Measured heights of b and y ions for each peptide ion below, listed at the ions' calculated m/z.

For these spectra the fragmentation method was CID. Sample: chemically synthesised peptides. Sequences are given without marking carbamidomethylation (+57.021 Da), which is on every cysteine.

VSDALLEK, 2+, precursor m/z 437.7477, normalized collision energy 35
147.11 2 y1
187.11 26 b2
276.16 3 y2
287.18 1 y5²⁺
302.13 3 b3
373.17 3 b4
388.21 2 y7²⁺
389.24 8 y3
486.26 4 b5
502.32 8 y4
573.36 12 y5
599.34 3 b6
688.39 100 y6
728.38 4 b7
775.42 55 y7

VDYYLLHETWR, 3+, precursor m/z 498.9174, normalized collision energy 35
175.12 1 y1
181.10 1 y2²⁺
215.10 14 b2
296.15 1 y4²⁺
361.20 1 y2
364.68 3 y5²⁺
378.17 3 b3
421.22 7 y6²⁺
452.73 1 b7²⁺
462.25 2 y3
477.76 17 y7²⁺
517.25 1 b8²⁺
541.23 1 b4
559.29 22 y8²⁺
591.29 2 y4
640.82 100 y9²⁺
654.31 1 b5
660.82 1 b10²⁺
698.34 46 y10²⁺
728.35 1 y5
767.40 2 b6
841.43 1 y6
954.52 1 y7

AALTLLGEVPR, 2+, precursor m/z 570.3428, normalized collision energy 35
175.12 2 y1
256.17 3 b3
272.17 35 y2
335.70 1 y6²⁺
357.21 7 b4
371.24 19 y3
392.24 1 y7²⁺
470.30 28 b5
499.31 12 y9²⁺
500.28 17 y4
534.82 1 y10²⁺
557.30 100 y5
583.38 34 b6
640.40 10 b7
670.39 53 y6
769.45 14 b8
783.47 13 y7
868.51 37 b9
884.52 12 y8
965.57 1 b10
997.60 1 y9

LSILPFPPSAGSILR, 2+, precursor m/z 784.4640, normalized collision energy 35
288.20 1 y2
314.21 9 b3
352.21 1 y7²⁺
401.29 2 y3
427.29 12 b4
449.26 25 y9²⁺
488.32 1 y4
522.80 1 y10²⁺
524.34 3 b5
545.34 1 y5
571.32 33 y11²⁺
616.38 23 y6
627.86 19 y12²⁺
671.41 12 b6
684.41 5 y13²⁺
727.92 1 y14²⁺
768.47 6 b7
800.46 3 y8
865.52 1 b8
897.52 37 y9
952.55 1 b9
1023.59 1 b10
1044.58 6 y10
1141.64 100 y11
1167.64 1 b12
1254.72 2 y12
1280.72 1 b13
1393.81 3 b14

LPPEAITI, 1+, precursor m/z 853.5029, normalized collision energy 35
308.20 1 b3
346.23 1 y3
417.27 1 y4
437.24 5 b4
508.28 34 b5
546.31 1 y5
621.36 100 b6
643.37 15 y6
722.41 40 b7
740.42 22 y7

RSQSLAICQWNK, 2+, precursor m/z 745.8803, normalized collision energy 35
244.14 8 b2
261.16 17 y2
322.18 1 b6²⁺
372.20 5 b3
378.72 2 b7²⁺
447.24 26 y3
459.23 11 b4
460.23 2 y7²⁺
522.77 2 b9²⁺
560.28 3 y9²⁺
572.32 41 b5
575.29 11 y4
615.81 22 b10²⁺
624.31 3 y10²⁺
643.35 73 b6
672.83 7 b11²⁺
735.32 58 y5
756.44 100 b7
848.41 23 y6
916.47 44 b8
919.45 25 y7
1032.53 6 y8
1044.53 95 b9
1119.56 5 y9
1230.60 57 b10
1247.62 3 y10
1334.65 5 y11
1344.65 27 b11

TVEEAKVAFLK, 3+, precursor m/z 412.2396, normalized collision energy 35
147.11 1 y1
201.12 12 b2
204.14 1 y3²⁺
239.65 1 y4²⁺
260.20 1 y2
289.19 1 y5²⁺
329.67 1 b6²⁺
330.17 1 b3
353.24 1 y6²⁺
388.76 15 y7²⁺
407.27 1 y3
453.28 3 y8²⁺
459.21 2 b4
478.30 2 y4
488.26 1 b9²⁺
517.80 100 y9²⁺
530.25 1 b5
544.80 1 b10²⁺
567.33 19 y10²⁺
577.37 2 y5
658.34 1 b6
705.47 1 y6
757.41 1 b7
776.50 1 y7
828.45 1 b8
905.55 1 y8
975.51 1 b9

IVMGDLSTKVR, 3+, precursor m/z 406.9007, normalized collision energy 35
175.12 1 y1
213.16 17 b2
252.17 1 y4²⁺
274.19 1 y2
295.68 1 y5²⁺
344.20 1 b3
352.23 4 y6²⁺
401.22 1 b4
402.28 1 y3
438.25 9 y8²⁺
473.26 1 b9²⁺
503.33 1 y4
503.77 100 y9²⁺
516.25 1 b5
553.31 14 y10²⁺
590.36 1 y5
629.33 1 b6
703.45 1 y6
716.36 1 b7
818.47 1 y7
875.49 1 y8
945.51 1 b9